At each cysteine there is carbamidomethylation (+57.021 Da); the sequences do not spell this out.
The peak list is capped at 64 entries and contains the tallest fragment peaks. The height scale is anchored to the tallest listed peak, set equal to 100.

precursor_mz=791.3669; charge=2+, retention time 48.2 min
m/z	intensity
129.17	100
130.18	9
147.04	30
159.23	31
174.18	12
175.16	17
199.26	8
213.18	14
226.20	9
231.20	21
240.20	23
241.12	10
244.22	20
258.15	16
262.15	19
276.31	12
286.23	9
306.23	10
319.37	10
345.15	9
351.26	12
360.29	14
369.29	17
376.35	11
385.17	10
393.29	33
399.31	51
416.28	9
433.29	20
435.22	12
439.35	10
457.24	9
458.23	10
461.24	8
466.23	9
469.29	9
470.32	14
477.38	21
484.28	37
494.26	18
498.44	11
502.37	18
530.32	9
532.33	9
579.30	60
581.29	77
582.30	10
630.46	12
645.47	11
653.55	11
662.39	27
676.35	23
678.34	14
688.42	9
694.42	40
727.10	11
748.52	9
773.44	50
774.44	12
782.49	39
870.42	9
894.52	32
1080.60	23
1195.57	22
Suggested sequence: EEKDGETVISW[Dioxidation]EK
Est. probability: 0.90
Mods: dioxidation on W11
Molecular formula: C67H104N16O28
Mass error: -0.9 ppm
Intensity explained: 47%
Bond coverage: 10 of 12
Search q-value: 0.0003
Stretches of unproven order: G5-E6, T7-V8
Fragment ions: 147.04 -> y1 | 276.31 -> y2 | 494.26 -> y3 | 581.29 -> y4 | 694.42 -> y5 | 894.52 -> y7 | 1080.60 -> y9 | 1195.57 -> y10 | 662.39 -> y11++ | 727.10 -> y12++ | 502.37 -> b4 | 688.42 -> b6 | 129.17 -> y1-H2O | 258.15 -> y2-H2O | 676.35 -> y5-H2O | 369.29 -> b3-H2O | 484.28 -> b4-H2O | 870.42 -> b8-H2O | 231.20 -> a2 | 782.49 -> precursor-H2O++ | 582.30 -> y4 iso1

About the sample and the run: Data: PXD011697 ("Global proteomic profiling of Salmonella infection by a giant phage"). Conditions of this sample: organism: Salmonella enterica serovar Typhimurium; material: cells; medium: M9CA medium with glucose. The proteins had been digested by trypsin. Tandem mass spectra were obtained on Orbitrap Fusion Lumos. Fragment tolerance: 0.5 m/z.